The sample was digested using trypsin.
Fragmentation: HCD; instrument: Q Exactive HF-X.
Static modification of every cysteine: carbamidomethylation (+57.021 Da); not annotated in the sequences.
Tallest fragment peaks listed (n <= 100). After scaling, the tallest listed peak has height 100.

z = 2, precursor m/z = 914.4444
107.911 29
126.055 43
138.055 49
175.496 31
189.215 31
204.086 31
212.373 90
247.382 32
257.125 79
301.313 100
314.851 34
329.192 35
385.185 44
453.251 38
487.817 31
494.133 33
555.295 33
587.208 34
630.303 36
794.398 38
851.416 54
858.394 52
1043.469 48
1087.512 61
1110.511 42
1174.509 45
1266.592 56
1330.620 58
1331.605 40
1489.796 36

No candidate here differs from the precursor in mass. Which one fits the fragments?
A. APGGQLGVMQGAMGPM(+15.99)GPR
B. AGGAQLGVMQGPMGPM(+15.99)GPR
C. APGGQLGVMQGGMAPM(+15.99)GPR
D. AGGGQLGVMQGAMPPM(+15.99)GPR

Answer: B, AGGAQLGVMQGPMGPM(+15.99)GPR. Matched fragment ions of the b and y series: 2 for A, 9 for B, 1 for C and 1 for D.

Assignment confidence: high
Other contenders: AGGAQLGVMQGPM(+15.99)GPMGPR - very low
Peak assignments, taking the likeliest candidate:
| m/z | ion |
|---|---|
| 257.125 | b(4) |
| 329.192 | y(3) |
| 385.185 | b(5) |
| 555.295 | b(7) |
| 630.303 | y(6) |
| 794.398 | y(8)-CH4SO |
| 851.416 | y(9)-CH4SO |
| 858.394 | y(8) |
| 1043.469 | y(10) |
| 1110.511 | y(11)-CH4SO |
| 1174.509 | y(11) |
| 1330.620 | y(13) |